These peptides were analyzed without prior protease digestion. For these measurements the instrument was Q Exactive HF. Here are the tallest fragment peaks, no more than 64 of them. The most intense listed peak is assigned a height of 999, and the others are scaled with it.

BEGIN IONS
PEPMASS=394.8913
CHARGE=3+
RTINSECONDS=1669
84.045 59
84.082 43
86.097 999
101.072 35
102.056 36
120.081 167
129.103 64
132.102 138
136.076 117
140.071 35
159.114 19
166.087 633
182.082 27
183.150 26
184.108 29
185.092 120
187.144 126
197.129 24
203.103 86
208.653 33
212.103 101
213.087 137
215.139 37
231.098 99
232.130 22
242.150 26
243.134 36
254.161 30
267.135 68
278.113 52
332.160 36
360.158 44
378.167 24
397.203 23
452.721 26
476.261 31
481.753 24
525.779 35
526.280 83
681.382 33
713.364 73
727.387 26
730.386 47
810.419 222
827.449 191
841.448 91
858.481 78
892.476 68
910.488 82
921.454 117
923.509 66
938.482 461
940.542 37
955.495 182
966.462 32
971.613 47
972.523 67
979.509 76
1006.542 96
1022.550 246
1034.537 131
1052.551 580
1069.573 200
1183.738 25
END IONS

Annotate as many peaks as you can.
86.097	L/I immonium
1052.551	y9-NH3
1069.573	y9
955.495	y8-NH3
132.102	y1
1034.537	b9-NH3
841.448	y7-NH3
858.481	y7
713.364	y6-NH3
972.523	y8
923.509	b8
84.045	E-H2O immonium
730.386	y6
84.082	K-NH3 immonium
243.134	y2-NH3
102.056	E immonium
101.072	Q immonium
681.382	int(PNKNRA)
242.150	y2-H2O
183.150	a2

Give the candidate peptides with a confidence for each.
- IPNKNRAEQL	99%

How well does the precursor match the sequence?
Against the calculated m/z of 394.8912, the error is +0.3 ppm.

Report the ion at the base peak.
m/z 86.097 is identified as L/I immonium, representing the immonium ion of leucine or isoleucine.

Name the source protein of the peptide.
Tight junction protein 1 (TJP1, Q07157), residues 574 to 583.